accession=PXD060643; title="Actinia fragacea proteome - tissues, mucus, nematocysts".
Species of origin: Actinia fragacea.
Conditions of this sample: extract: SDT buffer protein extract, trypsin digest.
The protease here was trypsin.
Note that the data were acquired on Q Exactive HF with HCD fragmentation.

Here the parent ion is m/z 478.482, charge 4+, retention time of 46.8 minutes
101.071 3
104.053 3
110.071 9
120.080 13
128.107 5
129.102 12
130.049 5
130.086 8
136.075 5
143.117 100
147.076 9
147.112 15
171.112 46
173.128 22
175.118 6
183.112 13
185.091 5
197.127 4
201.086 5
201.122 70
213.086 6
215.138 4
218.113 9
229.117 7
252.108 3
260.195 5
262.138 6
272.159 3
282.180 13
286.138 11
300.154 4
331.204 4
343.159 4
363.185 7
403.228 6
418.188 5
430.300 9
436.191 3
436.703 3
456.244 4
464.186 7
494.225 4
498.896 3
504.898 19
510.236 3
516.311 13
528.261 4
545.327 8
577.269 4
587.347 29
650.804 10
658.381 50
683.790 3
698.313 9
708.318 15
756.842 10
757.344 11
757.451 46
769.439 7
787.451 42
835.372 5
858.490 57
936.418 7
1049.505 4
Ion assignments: 147.11: y1; 262.14: y2; 363.19: y3; 494.23: y4; 698.31: y6; 835.37: y7; 418.19: y7 2+; 936.42: y8; 1049.51: y9; 650.80: y12 2+; 708.32: y13 2+; 756.84: y14 2+; 504.90: y14 3+; 171.11: b2; 286.14: b3; 129.10: y1-H2O; 130.09: y1-NH3; 143.12: a2; 252.11: internal GGH; 464.19: internal PDGGH; 577.27: internal PDGGHL; 104.05: M immonium; 110.07: H immonium; 120.08: F immonium; 757.34: y14 2+ isotope
Best candidate: GLDLPDGGHLTHGFMTDK
Conf.: high
Runners-up: none close
Modifications: none; Molecular formula: C83H127N23O27S; Matched intensity: 41%; Backbone bonds with an ion: 13 of 17; Source protein: Serine hydroxymethyltransferase (LOC116294984, A0A6P8HQA2); Location: 133-150; Peptide ends: one end was not made by the enzyme; Stretches of unproven order: G1-L2, G7-H9, G13-F14